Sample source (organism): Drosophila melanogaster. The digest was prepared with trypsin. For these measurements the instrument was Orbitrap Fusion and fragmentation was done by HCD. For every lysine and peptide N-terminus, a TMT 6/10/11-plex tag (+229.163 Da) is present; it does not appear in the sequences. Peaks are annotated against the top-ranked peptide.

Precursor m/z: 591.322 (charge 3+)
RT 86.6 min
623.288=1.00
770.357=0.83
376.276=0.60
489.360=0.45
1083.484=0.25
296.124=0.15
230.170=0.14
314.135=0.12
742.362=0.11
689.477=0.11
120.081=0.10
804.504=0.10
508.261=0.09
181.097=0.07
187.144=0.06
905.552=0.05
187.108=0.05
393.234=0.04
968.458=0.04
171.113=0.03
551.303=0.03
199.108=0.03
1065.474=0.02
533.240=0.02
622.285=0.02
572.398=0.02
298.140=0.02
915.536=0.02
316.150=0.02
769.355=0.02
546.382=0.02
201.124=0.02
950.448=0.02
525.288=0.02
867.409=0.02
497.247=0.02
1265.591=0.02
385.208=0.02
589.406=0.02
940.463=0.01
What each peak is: [(120.081, "Imm-F"), (171.113, "int PT-CO"), (181.097, "int PT-H2O"), (199.108, "int PT"), (201.124, "int VT"), (230.170, "whole tag"), (296.124, "int PTD-H2O"), (298.140, "int TDV-H2O"), (314.135, "int PTD"), (316.150, "int TDV"), (376.276, "y1"), (393.234, "b1"), (489.360, "y2"), (508.261, "b2"), (572.398, "y3-H2O"), (623.288, "b3"), (689.477, "y4"), (742.362, "a4"), (770.357, "b4"), (804.504, "y5"), (867.409, "b5"), (905.552, "y6"), (940.463, "a6"), (950.448, "b6-H2O"), (968.458, "b6"), (1065.474, "b7-H2O"), (1083.484, "b7"), (1265.591, "b9-H2O")]
ID: YDDFPTDVTLK
Conf.: near certain, 99%
Could also be: none
Mods: only the fixed ones
Molecular formula: C76[13C]8H128N14[15N]2O25
Matched intensity: 94%
Measured neutral mass: 1770.944 Da
Order not fixed by the main ion series: V8-T9